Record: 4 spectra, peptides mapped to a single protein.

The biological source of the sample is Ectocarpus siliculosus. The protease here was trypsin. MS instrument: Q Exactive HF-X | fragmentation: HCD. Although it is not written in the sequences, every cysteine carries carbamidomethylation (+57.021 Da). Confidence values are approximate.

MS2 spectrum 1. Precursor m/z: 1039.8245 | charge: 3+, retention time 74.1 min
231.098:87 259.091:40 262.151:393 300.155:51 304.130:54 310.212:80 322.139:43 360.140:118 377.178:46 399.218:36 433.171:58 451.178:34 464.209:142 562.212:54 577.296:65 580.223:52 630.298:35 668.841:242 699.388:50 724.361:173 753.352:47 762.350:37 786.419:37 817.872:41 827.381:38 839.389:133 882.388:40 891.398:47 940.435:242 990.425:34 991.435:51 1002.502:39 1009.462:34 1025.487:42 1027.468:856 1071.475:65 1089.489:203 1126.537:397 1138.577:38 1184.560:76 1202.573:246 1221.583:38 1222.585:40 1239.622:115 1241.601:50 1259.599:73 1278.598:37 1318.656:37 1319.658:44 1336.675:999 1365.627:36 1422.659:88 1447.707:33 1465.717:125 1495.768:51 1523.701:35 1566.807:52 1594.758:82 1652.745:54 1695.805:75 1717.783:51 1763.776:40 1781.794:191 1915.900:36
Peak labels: y12 at 1336.68, y9 at 1027.47, y10 at 1126.54, y2 at 262.15, b12 at 1202.57, y8 at 940.44, y12 2+ at 668.84, b11 at 1089.49, b17 at 1781.79, y6 at 724.36, y4 at 464.21, y7 at 839.39, y13 at 1465.72, int(TEE) at 360.14, y11 at 1239.62, b14 at 1422.66, int(TE) at 231.10, y14 at 1594.76, int(PLV) at 310.21, b12-H2O at 1184.56, y15 at 1695.81, b13 at 1259.60, b11-H2O at 1071.48, y5 at 577.30, b16 at 1652.75, int(GYT-H2O) at 304.13, b17-CH4SO at 1717.78, b17 2+ at 891.40, b15-H2O 2+ at 753.35, y3 at 377.18, y12-NH3 at 1319.66, int(GYT) at 322.14, b11-CH4SO at 1025.49, b16-H2O 2+ at 817.87, int(EE) at 259.09, b17-H2O at 1763.78, b17-H2O 2+ at 882.39, y11-NH3 at 1222.59, b12-CH4SO at 1138.58, b15 2+ at 762.35, y12-H2O at 1318.66, y17 at 1915.90, b13 2+ at 630.30, b15 at 1523.70, y9-H2O at 1009.46, b10 at 990.43, y13-H2O at 1447.71
First choice: EASESGPM(+15.99)KGVIGYTEEPLVSTDFISDSR
Confidence: very high
Not ruled out: none

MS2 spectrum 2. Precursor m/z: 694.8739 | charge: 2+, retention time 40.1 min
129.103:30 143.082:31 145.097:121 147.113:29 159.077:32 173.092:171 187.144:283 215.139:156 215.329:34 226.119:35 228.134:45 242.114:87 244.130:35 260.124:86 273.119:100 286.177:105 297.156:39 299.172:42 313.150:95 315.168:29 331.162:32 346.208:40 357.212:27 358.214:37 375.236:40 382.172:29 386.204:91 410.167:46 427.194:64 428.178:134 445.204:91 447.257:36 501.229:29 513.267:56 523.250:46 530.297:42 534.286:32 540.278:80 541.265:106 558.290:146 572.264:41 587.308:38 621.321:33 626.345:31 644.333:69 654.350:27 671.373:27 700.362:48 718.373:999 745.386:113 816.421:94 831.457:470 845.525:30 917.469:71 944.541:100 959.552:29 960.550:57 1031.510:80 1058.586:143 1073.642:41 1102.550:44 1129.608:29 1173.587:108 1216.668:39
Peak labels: y8 at 718.37, y9 at 831.46, b2 at 173.09, b6 at 558.29, y11 at 1058.59, b5-NH3 at 428.18, a2 at 145.10, b6-NH3 at 541.27, y10 at 944.54, int(SAN) at 273.12, b4-H2O at 313.15, int(SANI) at 386.20, b5 at 445.20, b3-H2O at 242.11, b3 at 260.12, b6-H2O at 540.28, b5-H2O at 427.19, y8-H2O at 700.36, int(NI) at 228.13, int(ANI) at 299.17, a6 at 530.30, y4 at 346.21, y5 at 447.26, y7 at 621.32, b4 at 331.16, int(AS) at 159.08, y6 at 534.29, int(AA) at 143.08, y1-H2O at 129.10, int(PSSTGA) at 501.23, y1 at 147.11, b7-NH3 at 654.35, b7 at 671.37
First choice: TASANIIPSSTGAAK
Confidence: very high
Not ruled out: none

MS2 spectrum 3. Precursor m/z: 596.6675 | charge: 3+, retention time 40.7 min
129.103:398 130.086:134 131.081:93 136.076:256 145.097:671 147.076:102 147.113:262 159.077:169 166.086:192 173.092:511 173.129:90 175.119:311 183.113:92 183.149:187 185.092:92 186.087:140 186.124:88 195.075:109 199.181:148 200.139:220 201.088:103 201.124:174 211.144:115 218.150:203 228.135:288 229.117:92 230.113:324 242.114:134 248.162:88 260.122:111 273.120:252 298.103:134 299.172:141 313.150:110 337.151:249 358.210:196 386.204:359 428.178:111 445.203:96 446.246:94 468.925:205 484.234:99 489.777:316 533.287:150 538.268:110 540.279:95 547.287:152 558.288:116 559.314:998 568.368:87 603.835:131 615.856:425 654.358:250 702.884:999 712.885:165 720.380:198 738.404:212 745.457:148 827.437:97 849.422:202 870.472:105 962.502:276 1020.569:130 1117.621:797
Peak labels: y12 2+ at 559.31, y12 at 1117.62, a2 at 145.10, b2 at 173.09, y13 2+ at 615.86, y1-H2O at 129.10, int(SANI) at 386.20, int(ASA) at 230.11, y1 at 147.11, int(SAN) at 273.12, y4-NH3 2+ at 201.12, y8 at 745.46, int(ANI) at 299.17, y1-NH3 at 130.09, b3-H2O at 242.11, y11 at 1020.57, b6 at 558.29, b3 at 260.12, b5-NH3 at 428.18, b4-H2O at 313.15, b5 at 445.20, b6-H2O at 540.28, y2 at 248.16
First choice: TASANIIPSSTGAAKAVTK
Confidence: very high
Not ruled out: none

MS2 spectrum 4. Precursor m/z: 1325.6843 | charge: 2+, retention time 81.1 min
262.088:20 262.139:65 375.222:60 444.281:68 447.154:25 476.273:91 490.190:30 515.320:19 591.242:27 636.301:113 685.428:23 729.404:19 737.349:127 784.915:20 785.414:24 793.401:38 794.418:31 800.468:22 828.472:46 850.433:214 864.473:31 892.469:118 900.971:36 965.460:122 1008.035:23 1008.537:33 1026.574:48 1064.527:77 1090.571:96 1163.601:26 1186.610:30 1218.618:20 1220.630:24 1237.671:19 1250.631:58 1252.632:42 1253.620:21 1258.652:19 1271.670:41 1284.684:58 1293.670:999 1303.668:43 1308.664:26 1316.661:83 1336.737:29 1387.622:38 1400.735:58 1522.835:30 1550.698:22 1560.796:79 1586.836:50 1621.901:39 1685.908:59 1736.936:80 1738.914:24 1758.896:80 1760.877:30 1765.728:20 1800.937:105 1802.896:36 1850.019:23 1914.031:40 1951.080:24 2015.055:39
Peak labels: y7 at 850.43, y6 at 737.35, y8 at 965.46, b8 at 892.47, y5 at 636.30, b17 at 1800.94, b10 at 1090.57, y4 at 476.27, b17-CH4SO at 1736.94, y16 at 1758.90, y14 at 1560.80, y9 at 1064.53, y2 at 262.14, y3 at 375.22, b16 at 1685.91, y11 at 1250.63, b13 at 1400.74, b15 at 1586.84, b10-CH4SO at 1026.57, b8-CH4SO at 828.47, b23 2+ at 1252.63, b18 at 1914.03, b19 at 2015.06, b16-CH4SO at 1621.90, b7 at 793.40, b17 2+ at 900.97, b19 2+ M+1 at 1008.54, a8 at 864.47, b15-CH4SO at 1522.84, b22-NH3 2+ at 1186.61, b13-CH4SO at 1336.74, y10 at 1163.60, b15-NH3 2+ at 785.41, b19 2+ at 1008.04, b18-CH4SO at 1850.02, y22 2+ at 1218.62, int(TC) at 262.09, b15-H2O 2+ at 784.92, b12-CH4SO at 1237.67, b7-CH4SO at 729.40
First choice: LTGM(+15.99)AFRVPTPNVSVVDLTCTLDK
Confidence: very high
Not ruled out: none

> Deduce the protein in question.
Glyceraldehyde-3-phosphate dehydrogenase (GAP, D7FSU9).

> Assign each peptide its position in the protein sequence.
TASANIIPSSTGAAK (243-257), TASANIIPSSTGAAKAVTK (243-261), LTGMAFRVPTPNVSVVDLTCTLDK (270-293), EASESGPMKGVIGYTEEPLVSTDFISDSR (306-334).

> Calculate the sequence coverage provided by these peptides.
The covered part amounts to 72 of 385 residues (19%).